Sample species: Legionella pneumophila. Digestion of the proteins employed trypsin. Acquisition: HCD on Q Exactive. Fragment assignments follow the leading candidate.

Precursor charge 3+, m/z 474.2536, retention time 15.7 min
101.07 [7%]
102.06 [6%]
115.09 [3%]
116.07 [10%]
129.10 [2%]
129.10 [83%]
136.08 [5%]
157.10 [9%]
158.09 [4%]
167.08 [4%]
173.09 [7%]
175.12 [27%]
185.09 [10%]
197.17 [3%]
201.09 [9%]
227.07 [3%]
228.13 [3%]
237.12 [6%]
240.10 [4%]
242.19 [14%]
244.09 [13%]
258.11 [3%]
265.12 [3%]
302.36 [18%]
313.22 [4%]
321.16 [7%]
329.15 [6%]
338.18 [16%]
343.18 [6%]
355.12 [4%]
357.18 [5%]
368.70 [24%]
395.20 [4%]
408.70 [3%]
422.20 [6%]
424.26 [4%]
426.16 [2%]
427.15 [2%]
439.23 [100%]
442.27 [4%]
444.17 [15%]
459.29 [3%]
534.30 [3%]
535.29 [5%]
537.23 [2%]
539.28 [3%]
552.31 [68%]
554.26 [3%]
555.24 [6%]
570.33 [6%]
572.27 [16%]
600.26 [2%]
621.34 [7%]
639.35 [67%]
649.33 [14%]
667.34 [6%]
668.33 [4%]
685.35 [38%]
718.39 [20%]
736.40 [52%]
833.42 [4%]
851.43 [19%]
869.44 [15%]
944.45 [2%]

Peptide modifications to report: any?
Negative.

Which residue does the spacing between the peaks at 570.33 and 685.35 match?
A residue mass of 115.03, that of aspartate (D), matches the observed gap of 115.02.

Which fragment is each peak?
439.23 (y3), 552.31 (y4), 639.35 (y5), 736.40 (y6), 685.35 (b6), 175.12 (y1), 368.70 (y6(2+)), 718.39 (y6-H2O), 851.43 (y7), 338.18 (y2), 444.17 (internal AEQD), 869.44 (b8), 242.19 (b2), 244.09 (internal QD), 185.09 (internal PS), 157.10 (internal PS-CO), 201.09 (internal AE), 321.16 (y2-NH3), 101.07 (immonium Q), 621.34 (y5-H2O), 173.09 (internal AE-CO), 237.12 (internal TY-CO), 667.34 (b6-H2O), 102.06 (immonium E), 329.15 (internal AEQ), 422.20 (y3-NH3), 570.33 (b5), 343.18 (b6(2+)), 136.08 (immonium Y), 535.29 (y4-NH3), 668.33 (b6-NH3), 158.09 (y1-NH3), 833.42 (y7-H2O), 167.08 (internal PS-H2O), 424.26 (b4-H2O), 240.10 (internal EQ-H2O), 313.22 (b3), 442.27 (b4), 534.30 (y4-H2O), 265.12 (internal TY), 258.11 (internal EQ)

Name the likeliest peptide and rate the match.
LKAEQDPSITYR
Match confidence: good, 95%
Close rivals: KLAEQDPSITYR, speculative, 5%
The order of two neighbouring residues is in doubt.

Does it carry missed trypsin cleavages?
1, on the C-terminal side of K2.